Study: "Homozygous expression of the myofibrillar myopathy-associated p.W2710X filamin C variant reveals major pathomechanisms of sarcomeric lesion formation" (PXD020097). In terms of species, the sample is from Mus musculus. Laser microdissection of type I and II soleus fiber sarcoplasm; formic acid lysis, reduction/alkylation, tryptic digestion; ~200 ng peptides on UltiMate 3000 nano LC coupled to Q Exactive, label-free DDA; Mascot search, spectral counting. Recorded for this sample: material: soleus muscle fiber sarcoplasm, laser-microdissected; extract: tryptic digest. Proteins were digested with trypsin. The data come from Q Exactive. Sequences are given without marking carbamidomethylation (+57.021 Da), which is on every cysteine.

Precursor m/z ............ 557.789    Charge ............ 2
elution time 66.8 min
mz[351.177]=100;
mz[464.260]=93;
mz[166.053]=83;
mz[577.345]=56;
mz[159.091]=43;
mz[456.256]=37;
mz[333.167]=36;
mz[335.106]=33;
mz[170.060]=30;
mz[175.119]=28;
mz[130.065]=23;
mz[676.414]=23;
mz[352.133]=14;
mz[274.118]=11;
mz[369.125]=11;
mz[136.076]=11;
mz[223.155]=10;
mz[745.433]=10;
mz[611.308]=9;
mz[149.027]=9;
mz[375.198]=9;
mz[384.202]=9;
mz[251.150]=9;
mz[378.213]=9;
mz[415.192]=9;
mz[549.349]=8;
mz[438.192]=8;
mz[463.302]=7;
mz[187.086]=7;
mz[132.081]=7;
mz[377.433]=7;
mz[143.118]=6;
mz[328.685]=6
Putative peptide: NVHIIVSWM[Oxidation] (prob. 98%)
Chemical formula: C51H79N13O13S
Theoretical neutral mass: 1113.5641 Da
Cleavages seen: 6 of 8
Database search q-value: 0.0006
Protein's organism: Mus musculus
Neutral mass: 1113.563 Da
Termini: one end was not made by the enzyme
Fragment ions:
y1: 166.053
y2: 352.133
b3: 351.177
b4: 464.260
b5: 577.345
b6: 676.414
b3-H2O: 333.167
b7-H2O: 745.433
a5: 549.349
int. HI-CO: 223.155
int. HI: 251.150
int. SW: 274.118
int. VHII: 463.302
imm. W: 159.091